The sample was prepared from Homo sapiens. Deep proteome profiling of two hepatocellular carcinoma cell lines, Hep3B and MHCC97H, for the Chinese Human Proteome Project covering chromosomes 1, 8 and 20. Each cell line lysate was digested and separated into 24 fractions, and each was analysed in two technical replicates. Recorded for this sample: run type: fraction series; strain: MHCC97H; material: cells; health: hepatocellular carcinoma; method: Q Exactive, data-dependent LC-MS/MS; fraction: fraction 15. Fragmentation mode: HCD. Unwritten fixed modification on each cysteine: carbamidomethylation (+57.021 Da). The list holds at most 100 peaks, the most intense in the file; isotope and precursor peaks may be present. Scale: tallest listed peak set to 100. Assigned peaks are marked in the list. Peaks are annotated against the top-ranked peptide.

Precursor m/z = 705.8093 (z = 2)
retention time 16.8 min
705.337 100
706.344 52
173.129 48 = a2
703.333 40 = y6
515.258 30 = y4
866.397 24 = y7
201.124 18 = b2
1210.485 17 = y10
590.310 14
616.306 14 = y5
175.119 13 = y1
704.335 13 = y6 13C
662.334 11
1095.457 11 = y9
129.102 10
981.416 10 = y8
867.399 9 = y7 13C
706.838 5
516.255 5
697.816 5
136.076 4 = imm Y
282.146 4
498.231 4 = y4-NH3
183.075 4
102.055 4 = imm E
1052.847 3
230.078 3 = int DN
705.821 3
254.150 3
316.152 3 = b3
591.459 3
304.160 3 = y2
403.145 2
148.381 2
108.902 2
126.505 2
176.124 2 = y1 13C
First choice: SLDNN(deam)YSTPNER
ID confidence: probable, 95%
Modified residues: deamidation on N5
Monoisotopic mass: 1409.6059 Da
Neutral mass: 1409.604 Da
Order not fixed by the main ion series: S1-L2, P9-N10